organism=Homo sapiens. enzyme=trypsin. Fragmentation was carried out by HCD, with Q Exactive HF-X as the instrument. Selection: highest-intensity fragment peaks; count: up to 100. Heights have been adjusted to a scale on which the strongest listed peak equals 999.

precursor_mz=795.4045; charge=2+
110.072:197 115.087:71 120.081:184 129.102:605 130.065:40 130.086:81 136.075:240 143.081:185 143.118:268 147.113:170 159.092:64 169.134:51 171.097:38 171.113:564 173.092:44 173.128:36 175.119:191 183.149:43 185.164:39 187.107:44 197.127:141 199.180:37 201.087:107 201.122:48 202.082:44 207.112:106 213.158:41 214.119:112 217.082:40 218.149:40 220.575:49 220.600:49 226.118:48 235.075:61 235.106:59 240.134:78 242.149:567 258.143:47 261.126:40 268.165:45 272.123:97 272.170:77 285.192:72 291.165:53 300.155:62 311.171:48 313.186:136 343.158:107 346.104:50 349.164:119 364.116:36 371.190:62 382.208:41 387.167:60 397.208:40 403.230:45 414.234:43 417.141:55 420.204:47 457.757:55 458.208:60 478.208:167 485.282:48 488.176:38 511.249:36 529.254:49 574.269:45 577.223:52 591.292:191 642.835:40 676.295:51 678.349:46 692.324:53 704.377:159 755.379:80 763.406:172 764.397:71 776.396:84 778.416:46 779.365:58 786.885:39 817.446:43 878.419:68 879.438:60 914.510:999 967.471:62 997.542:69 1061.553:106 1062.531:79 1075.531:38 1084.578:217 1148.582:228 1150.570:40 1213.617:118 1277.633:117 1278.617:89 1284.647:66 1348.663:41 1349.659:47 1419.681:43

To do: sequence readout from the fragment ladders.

From precursor m/z 795.4045 and charge 2+, the neutral mass comes to 1588.794 Da.

y ions in order from the C-terminus, measured from water plus a proton (19.018):
y1 175.119: +156.101 = R
y3 349.164: +174.045 = possibly A + C, or S + S (order not shown)
y4 478.208: +129.044 = E
y5 591.292: +113.084 = L/I
y6 704.377: +113.085 = L/I
y7 817.446: +113.069 = L/I
y8 914.510: +97.064 = P
y9 1061.553: +147.043 = M(+15.99)
y10 1148.582: +87.029 = S
y11 1277.633: +129.051 = E
y12 1348.663: +71.030 = A
y13 1419.681: +71.018 = A
Intact peptide (MH+) less the final y ion: 170.12 = possibly A + V, or G + L/I (order not shown)

Stepping through the b ions from the N-terminus, beginning from a proton (1.007):
b2 171.113: +170.106 = possibly A + V, or G + L/I (order not shown)
b3 242.149: +71.036 = A
b4 313.186: +71.037 = A
b6 529.254: +216.068 = possibly D + T, or E + S (order not shown)
b7 676.295: +147.041 = M(+15.99)

From these steps alone: [gap 170.106]AAESM(ox)PLLLE[gap 174.045]R. L = Leu or Ile.

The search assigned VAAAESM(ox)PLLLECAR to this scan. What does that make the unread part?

VA weighs 170.106, for the gap of 170.106.
CA weighs 174.046, for the gap of 174.045.
Whole peptide: calculated 1588.795 Da, measured 1588.794.

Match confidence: near certain
Ion assignments:
175.119,y1+
349.164,y3+
478.208,y4+
591.292,y5+
704.377,y6+
817.446,y7+
914.510,y8+
457.757,y8++
1061.553,y9+
1148.582,y10+
1277.633,y11+
1348.663,y12+
1419.681,y13+
171.113,b2+
242.149,b3+
313.186,b4+
529.254,b6+
676.295,b7+
574.269,y5-NH3+
997.542,y9-CH4SO+
1084.578,y10-CH4SO+
1213.617,y11-CH4SO+
511.249,b6-H2O+
143.118,a2+
285.192,a4+
763.406,p-CH4SO++
786.885,p-NH3++
115.087,internal-AA-CO
143.081,internal-AA
173.092,internal-AE-CO
201.087,internal-AE
214.119,internal-AAA
217.082,internal-ES
235.075,internal-SM(ox)
272.123,internal-AAE
343.158,internal-AAAE
346.104,internal-ESM(ox)-H2O
364.116,internal-ESM(ox)
1349.659,y12+ 13C